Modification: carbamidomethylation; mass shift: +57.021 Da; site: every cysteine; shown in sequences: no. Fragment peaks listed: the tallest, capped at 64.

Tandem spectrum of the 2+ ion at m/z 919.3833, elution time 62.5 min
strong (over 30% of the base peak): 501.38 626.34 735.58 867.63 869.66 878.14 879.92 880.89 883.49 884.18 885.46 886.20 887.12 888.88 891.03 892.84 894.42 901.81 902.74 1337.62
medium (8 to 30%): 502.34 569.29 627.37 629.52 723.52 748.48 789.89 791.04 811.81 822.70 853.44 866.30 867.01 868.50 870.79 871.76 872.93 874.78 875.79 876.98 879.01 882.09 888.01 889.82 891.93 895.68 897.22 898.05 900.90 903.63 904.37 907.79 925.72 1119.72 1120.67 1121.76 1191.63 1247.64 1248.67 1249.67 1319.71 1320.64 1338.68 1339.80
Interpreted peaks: 501.38 -> y5 | 629.52 -> y6 | 1119.72 -> y10 | 1247.64 -> y12 | 1337.62 -> b12 | 1191.63 -> b11-H2O | 1319.71 -> b12-H2O | 1248.67 -> y12 isotope | 1320.64 -> b12-H2O isotope | 1338.68 -> b12 isotope
Proposed sequence: EQ(deam)CTAGAGCCLQPATGR
ID confidence: 50%
Other candidates: EQCTAGAGCCLQ(deam)PATGR, probability 10%

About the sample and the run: The sample was obtained from Homo sapiens. Conditions of this sample: material: carotid atherosclerotic plaque tissue; clinical group: carotid atherosclerosis; method: SDS-PAGE in-gel tryptic digest, label-free LC-MS/MS; fraction: gel band 1. The digestion used trypsin. Fragmented by CID. The fragment scans are low resolution (about ±0.5 m/z).